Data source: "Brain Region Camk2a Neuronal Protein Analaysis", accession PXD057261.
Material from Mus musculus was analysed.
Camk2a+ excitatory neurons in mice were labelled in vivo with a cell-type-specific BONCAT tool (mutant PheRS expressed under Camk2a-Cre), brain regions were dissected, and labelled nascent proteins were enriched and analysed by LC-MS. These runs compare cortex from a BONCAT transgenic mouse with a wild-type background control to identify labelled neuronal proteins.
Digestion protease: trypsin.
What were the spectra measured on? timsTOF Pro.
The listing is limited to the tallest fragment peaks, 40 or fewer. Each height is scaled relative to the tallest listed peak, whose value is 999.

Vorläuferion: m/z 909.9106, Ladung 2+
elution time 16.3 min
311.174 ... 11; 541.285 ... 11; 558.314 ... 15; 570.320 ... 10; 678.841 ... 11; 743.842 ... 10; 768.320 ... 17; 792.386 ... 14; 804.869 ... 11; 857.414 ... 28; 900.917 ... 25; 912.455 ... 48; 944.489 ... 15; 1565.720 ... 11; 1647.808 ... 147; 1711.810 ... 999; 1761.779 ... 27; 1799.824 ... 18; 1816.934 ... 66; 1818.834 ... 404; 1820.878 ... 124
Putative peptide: unidentified